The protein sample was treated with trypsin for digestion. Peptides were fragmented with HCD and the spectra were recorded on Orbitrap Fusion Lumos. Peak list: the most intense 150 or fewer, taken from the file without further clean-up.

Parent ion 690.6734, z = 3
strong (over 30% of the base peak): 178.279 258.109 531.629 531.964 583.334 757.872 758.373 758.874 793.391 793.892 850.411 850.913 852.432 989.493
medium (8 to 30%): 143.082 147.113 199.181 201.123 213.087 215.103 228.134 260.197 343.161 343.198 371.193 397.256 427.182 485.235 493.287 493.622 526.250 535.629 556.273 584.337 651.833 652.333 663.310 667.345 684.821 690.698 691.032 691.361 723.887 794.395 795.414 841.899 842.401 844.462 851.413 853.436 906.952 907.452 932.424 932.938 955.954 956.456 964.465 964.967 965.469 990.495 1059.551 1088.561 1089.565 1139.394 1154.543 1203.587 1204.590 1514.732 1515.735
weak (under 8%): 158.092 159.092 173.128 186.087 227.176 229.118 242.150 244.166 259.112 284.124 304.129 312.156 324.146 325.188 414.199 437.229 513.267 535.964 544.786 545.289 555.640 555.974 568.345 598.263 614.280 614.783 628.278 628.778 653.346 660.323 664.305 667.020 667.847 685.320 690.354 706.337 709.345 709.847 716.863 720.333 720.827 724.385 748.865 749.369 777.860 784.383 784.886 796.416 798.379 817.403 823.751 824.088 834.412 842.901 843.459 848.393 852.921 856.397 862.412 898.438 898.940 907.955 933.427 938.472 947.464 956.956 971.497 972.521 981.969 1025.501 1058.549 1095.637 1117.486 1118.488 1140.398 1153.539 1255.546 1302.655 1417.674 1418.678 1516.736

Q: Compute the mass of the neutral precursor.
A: 2068.998 Da; that is (m/z − 1.00728) times 3.

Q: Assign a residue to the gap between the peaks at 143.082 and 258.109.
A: The gap equals 115.027 and corresponds to aspartate (D), which has a residue mass of 115.027.

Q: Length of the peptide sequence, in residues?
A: Peptide length = 18 residues.

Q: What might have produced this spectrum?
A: [+43.0058]-VDINAPDVDVHGPDWHLK
Estimated confidence: strong, 85%

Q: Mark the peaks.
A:
147.113	y_1
260.197	y_2
397.256	y_3
583.334	y_4
795.414	y_6
852.432	y_7
989.493	y_8
1088.561	y_9
544.786	y_9²⁺
1203.587	y_10
1302.655	y_11
651.833	y_11²⁺
1417.674	y_12
709.345	y_12²⁺
1514.732	y_13
757.872	y_13²⁺
793.391	y_14²⁺
850.411	y_15²⁺
906.952	y_16²⁺
964.465	y_17²⁺
143.082	b_1
258.109	b_2
371.193	b_3
485.235	b_4
556.273	b_5
748.865	y_13-H2O²⁺
784.383	y_14-H2O²⁺
841.899	y_15-NH3²⁺
898.438	y_16-NH3²⁺
955.954	y_17-NH3²⁺
343.198	a_3
158.092	internal NA-CO
186.087	internal NA
201.123	internal DI-CO
213.087	internal PD
215.103	internal DV
228.134	internal IN
229.118	internal DI
284.124	internal APD
312.156	internal PDV
324.146	internal WH
343.161	internal DIN
414.199	internal DINA
427.182	internal PDVD
437.229	internal WHL
526.250	internal PDVDV
663.310	internal PDVDVH
159.092	Imm-W
259.112	b_2+i
545.289	y_9²⁺+i
584.337	y_4+i
652.333	y_11²⁺+i
709.847	y_12²⁺+i
749.369	y_13-H2O²⁺+i
758.373	y_13²⁺+i
758.874	y_13²⁺+2i
784.886	y_14-H2O²⁺+i
793.892	y_14²⁺+i
794.395	y_14²⁺+2i
796.416	y_6+i
842.401	y_15-NH3²⁺+i
842.901	y_15-NH3²⁺+2i
850.913	y_15²⁺+i
851.413	y_15²⁺+2i
853.436	y_7+i
898.940	y_16-NH3²⁺+i
907.452	y_16²⁺+i
907.955	y_16²⁺+2i
956.456	y_17-NH3²⁺+i
956.956	y_17-NH3²⁺+2i
964.967	y_17²⁺+i
965.469	y_17²⁺+2i
990.495	y_8+i
1089.565	y_9+i
1204.590	y_10+i
1418.678	y_12+i
1515.735	y_13+i
1516.736	y_13+2i

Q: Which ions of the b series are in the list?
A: b1, b2, b3, b4 and b5.